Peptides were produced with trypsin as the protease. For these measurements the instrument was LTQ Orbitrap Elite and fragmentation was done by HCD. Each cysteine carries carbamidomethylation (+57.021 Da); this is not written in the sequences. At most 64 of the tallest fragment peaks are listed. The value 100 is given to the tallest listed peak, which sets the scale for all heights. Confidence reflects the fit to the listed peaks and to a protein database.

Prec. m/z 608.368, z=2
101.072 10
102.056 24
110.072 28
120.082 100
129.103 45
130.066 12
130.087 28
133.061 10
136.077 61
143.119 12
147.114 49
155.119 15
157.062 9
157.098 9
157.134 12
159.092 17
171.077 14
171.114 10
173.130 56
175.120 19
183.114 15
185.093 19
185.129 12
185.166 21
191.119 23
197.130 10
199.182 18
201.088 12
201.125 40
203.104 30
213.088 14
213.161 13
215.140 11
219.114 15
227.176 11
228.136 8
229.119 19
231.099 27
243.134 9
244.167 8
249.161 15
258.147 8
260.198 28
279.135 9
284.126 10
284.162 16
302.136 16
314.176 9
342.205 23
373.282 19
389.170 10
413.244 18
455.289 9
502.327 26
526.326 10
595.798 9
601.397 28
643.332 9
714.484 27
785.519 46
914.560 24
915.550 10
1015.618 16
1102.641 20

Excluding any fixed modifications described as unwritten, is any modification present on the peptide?
No reportable modification.

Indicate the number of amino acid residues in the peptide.
Its length is 11 residues.

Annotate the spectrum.
imm. E = 102.056; y1-H2O = 129.103; y1-NH3 = 130.087; y1 = 147.114; a2 = 173.130; b2-H2O = 183.114; b2 = 201.125; y2 = 260.198; int. TEA-H2O = 284.126; b3-H2O = 284.162; int. TEA = 302.136; int. EAL = 314.176; int. LVE = 342.205; y3 = 373.282; int. STEA = 389.170; int. EALV = 413.244; int. LVEI = 455.289; y4 = 502.327; y5 = 601.397; y6 = 714.484; y7 = 785.519; y8 = 914.560; y9 = 1015.618; y10 = 1102.641

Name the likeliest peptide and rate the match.
1. LSTEALVEIIK - 99%

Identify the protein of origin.
S-adenosylmethionine synthase (SAM2, A0A1D8PF68), residues 330 to 340.

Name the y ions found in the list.
y1, y2, y3, y4, y5, y6, y7, y8, y9 and y10.

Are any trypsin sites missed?
Missed cleavages: none.

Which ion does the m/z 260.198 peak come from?
That peak, m/z 260.198, is y2: the last 2 residues (IK), charge 1+.